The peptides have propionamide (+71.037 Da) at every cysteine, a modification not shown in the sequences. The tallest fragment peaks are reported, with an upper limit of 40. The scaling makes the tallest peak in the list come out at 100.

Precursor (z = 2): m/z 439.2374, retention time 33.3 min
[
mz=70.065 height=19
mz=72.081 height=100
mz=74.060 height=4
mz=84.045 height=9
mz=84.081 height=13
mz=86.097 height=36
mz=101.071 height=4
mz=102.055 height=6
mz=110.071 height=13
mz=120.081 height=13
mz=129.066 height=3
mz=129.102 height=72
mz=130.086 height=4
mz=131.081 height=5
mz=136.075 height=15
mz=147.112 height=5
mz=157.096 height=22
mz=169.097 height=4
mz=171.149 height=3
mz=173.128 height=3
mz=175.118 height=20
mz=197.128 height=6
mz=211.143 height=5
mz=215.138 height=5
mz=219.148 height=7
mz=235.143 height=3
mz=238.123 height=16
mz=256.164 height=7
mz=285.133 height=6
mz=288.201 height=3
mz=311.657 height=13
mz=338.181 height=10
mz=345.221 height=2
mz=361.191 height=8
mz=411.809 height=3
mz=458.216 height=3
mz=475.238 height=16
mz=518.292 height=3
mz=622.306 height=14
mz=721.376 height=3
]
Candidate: GVVFHYR
Est. probability: 98%
Close rivals: none in contention
Mods: none
Molecular formula: C42H60N12O9
Bonds covered: 5 of 6
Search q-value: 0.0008
Precursor neutral mass: 876.460 Da
Fragment ions: 72.081: V immonium, 110.071: H immonium, 120.081: F immonium, 129.102: a2, 136.075: Y immonium, 157.096: b2, 175.118: y1, 256.164: b3, 285.133: int. FH, 311.657: y4²⁺, 338.181: y2, 361.191: y5²⁺, 458.216: y3-NH3, 475.238: y3, 622.306: y4, 721.376: y5

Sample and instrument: Organism: Homo sapiens. The sample: material: brain tissue, Brodmann area 39; extract: sarkosyl-insoluble fraction; clinical group: progressive supranuclear palsy. enzyme=trypsin. Spectra were acquired by HCD fragmentation; the instrument was Q Exactive HF.